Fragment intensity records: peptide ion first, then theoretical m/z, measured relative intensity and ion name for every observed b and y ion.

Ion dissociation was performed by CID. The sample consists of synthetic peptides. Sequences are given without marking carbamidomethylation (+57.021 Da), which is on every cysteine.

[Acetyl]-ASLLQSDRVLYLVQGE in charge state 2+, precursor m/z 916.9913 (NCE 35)
333.140 29.0 <y3>
427.255 1.0 <b4>
432.209 16.0 <y4>
506.775 1.0 <b9(2+)>
545.293 23.0 <y5>
563.317 6.0 <b10(2+)>
642.346 1.0 <b6>
644.848 33.0 <b11(2+)>
701.390 33.0 <b12(2+)>
703.867 5.0 <y12(2+)>
708.356 35.0 <y6>
750.925 38.0 <b13(2+)>
757.373 2.0 <b7>
814.954 2.0 <b14(2+)>
816.951 2.0 <y14(2+)>
821.440 10.0 <y7>
843.465 30.0 <b15(2+)>
860.467 4.0 <y15(2+)>
1012.542 13.0 <b9>
1125.626 51.0 <b10>
1288.690 44.0 <b11>
1401.774 40.0 <b12>
1500.842 100.0 <b13>

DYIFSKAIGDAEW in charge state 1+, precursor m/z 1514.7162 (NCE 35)
520.204 2.4 <y4>
539.250 21.4 <b4>
626.282 31.0 <b5>
690.309 2.4 <y6>
754.377 38.1 <b6>
761.346 14.3 <y7>
825.414 100.0 <b7>
889.441 19.0 <y8>
938.498 95.2 <b8>
976.473 23.8 <y9>
995.520 19.0 <b9>
1110.547 69.0 <b10>
1123.542 26.2 <y10>
1181.584 23.8 <b11>
1236.626 9.5 <y11>
1310.626 45.2 <b12>
1399.689 14.3 <y12>

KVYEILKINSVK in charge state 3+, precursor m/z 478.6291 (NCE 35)
147.113 7.9 <y1>
344.721 7.9 <y6(2+)>
401.263 5.3 <y7(2+)>
447.256 10.5 <y4>
457.805 18.4 <y8(2+)>
520.277 5.3 <b4>
522.327 5.3 <y9(2+)>
551.337 2.6 <b9(2+)>
560.340 23.7 <y5>
594.853 5.3 <b10(2+)>
603.858 100.0 <y10(2+)>
633.361 10.5 <b5>
644.387 10.5 <b11(2+)>
653.392 81.6 <y11(2+)>
688.435 21.1 <y6>
746.445 10.5 <b6>
801.519 2.6 <y7>